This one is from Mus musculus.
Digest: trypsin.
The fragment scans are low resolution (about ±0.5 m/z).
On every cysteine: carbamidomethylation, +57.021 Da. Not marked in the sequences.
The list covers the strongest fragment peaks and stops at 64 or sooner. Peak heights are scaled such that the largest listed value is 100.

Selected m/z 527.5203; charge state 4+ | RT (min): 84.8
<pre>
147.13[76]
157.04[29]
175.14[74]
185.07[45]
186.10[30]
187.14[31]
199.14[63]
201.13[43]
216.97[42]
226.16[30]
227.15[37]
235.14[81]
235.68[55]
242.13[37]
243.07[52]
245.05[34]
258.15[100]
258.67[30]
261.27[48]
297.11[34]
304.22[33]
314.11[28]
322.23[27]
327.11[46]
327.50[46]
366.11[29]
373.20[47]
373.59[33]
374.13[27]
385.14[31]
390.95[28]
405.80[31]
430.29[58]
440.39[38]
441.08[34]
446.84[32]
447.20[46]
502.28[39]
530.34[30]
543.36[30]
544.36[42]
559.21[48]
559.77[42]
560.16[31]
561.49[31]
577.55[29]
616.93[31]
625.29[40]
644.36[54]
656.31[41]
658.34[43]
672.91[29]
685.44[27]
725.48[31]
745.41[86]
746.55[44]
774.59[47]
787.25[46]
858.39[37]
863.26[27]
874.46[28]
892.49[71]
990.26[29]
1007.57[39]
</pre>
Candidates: {"MKGLIDEANQDFTNRINK": "99%"}
Modified residues: none; Formula: C89H147N27O30S; Error: -0.3 ppm; Share of listed intensity explained: 29%; From protein: Fibrinogen alpha chain (Fga, E9PV24); Protein positions: 71-88; Precursor neutral mass: 2106.052 Da; Stretches of unproven order: M1-L4, E7-A8, N9-Q10, R15-I16
Ions assigned:
* 147.13 = y1
* 242.13 = b2-H2O
* 261.27 = y2
* 430.29 = b4
* 530.34 = y4
* 543.36 = b5
* 625.29 = y10²⁺
* 644.36 = y5
* 658.34 = b6
* 672.91 = b12-H2O²⁺
* 725.48 = y12²⁺
* 745.41 = y6
* 746.55 = y6+i
* 858.39 = b8
* 874.46 = y7-H2O
* 892.49 = y7
* 1007.57 = y8